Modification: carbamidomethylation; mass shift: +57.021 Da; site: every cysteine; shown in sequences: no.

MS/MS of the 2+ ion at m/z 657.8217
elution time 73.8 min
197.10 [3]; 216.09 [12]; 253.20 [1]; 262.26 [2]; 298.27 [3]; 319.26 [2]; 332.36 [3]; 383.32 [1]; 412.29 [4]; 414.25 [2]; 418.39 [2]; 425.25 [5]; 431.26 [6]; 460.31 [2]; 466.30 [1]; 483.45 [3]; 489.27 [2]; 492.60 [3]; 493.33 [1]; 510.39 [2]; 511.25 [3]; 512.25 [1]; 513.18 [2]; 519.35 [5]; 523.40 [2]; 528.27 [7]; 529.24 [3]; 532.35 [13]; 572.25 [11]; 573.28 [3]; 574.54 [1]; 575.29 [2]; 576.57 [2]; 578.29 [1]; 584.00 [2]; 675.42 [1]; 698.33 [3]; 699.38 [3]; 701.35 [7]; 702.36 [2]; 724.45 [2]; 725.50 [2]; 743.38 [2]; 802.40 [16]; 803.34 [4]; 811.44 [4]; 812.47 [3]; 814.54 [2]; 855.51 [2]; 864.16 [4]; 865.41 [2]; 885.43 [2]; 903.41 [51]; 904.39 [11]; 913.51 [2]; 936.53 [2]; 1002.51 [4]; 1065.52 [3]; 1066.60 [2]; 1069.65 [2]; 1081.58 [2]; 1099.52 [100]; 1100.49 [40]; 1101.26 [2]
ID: SQPVTTEFYSR (firm)
PTMs: none | Precursor error: +2.8 ppm | Backbone bonds with an ion: 7 of 10 | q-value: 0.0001 | Species: Bdellovibrio bacteriovorus | Residues whose order the peaks leave open: S1-Q2, Y9-R11
Fragment matches: y3 +YSR at 425.25, y4 +F at 572.25, y5 +E at 701.35, y6 +T at 802.40, y7 +T at 903.41, y8 +V at 1002.51, y9 +P at 1099.52, b2 +SQ at 216.09, b4 +PV at 412.29, b5 +T at 513.18, b7 +TE at 743.38, y7-H2O at 885.43, y4 M+1 at 573.28, y5 M+1 at 702.36, y6 M+1 at 803.34, y7 M+1 at 904.39, y9 M+1 at 1100.49

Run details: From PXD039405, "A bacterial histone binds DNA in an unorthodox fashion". Sample details: organism: Bdellovibrio bacteriovorus; material: cells; extract: sucrose gradient top fraction (soluble cytosolic proteins); method: LTQ Orbitrap Velos, CID, 120 min stepped gradient. Proteins were subjected to digestion with trypsin. Fragmentation = CID. Fragment tolerance: 0.5 m/z.